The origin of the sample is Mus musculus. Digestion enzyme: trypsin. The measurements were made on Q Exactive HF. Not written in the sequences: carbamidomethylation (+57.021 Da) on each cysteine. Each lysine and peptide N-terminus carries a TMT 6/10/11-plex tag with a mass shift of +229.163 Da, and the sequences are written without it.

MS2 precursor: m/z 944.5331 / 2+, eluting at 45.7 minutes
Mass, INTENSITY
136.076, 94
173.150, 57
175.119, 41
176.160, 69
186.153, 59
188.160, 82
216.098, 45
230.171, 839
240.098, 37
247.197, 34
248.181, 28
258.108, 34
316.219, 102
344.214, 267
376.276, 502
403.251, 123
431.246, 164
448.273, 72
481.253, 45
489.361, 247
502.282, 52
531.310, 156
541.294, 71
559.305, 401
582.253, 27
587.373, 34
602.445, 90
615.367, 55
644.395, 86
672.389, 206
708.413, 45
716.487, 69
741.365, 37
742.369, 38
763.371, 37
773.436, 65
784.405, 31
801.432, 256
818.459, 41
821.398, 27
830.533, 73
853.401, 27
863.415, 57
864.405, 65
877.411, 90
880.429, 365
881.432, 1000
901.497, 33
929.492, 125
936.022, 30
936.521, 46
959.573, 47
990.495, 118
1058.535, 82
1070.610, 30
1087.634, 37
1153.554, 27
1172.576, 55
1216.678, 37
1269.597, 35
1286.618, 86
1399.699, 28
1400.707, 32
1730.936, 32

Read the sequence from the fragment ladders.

The precursor, m/z 944.5331 with charge state 2+, has neutral mass 1887.052 Da.

The y ladder begins at 19.018 (water plus a proton) and is read from the C-terminus:
y1 376.276: +357.258 = K(+229.16)
y2 489.361: +113.085 = L/I
y3 602.445: +113.084 = L/I
y4 716.487: +114.042 = N
y5 830.533: +114.046 = N
y6 959.573: +129.040 = E
y7 1087.634: +128.061 = Q
y8 1216.678: +129.044 = E
Difference between MH+ and the last y ion: 671.38 = a gap (residues unknown)

b series, N-terminal end first, starting from the mass of a proton (1.007):
b1 344.214: +343.207 = N with the terminal +229.16
b2 431.246: +87.032 = S
b3 559.305: +128.059 = Q
b4 672.389: +113.084 = L/I
b5 801.432: +129.043 = E
b6 929.492: +128.060 = Q
b7 1058.535: +129.043 = E
b8 1172.576: +114.041 = N
b9 1286.618: +114.042 = N
b10 1399.699: +113.081 = L/I
What is left from the last b ion to MH+ less water: 470.35 = tentatively K(+229.16) + L/I, order unknown

The peptide comes out as NSQLEQENNLLK, calculated mass 1887.047 Da. Caveat: nothing in these steps tells L from I.

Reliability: firm
Annotated peaks: int SQ at 216.098, whole tag at 230.171, int EQ-18 at 240.098, int EQ at 258.108, a1 at 316.219, b1 at 344.214, y1 at 376.276, a2 at 403.251, b2 at 431.246, y2 at 489.361, a3 at 531.310, b3-18 at 541.294, b3 at 559.305, y3 at 602.445, a4 at 644.395, b4 at 672.389, y4 at 716.487, a5 at 773.436, b5-17 at 784.405, b5 at 801.432, y5 at 830.533, a6 at 901.497, b6 at 929.492, precursor-17^2 at 936.022, precursor-17^2 isotope at 936.521, y6 at 959.573, b7 at 1058.535, y7-17 at 1070.610, y7 at 1087.634, b8 at 1172.576, y8 at 1216.678, b9-17 at 1269.597, b9 at 1286.618, b10 at 1399.699, b10 isotope at 1400.707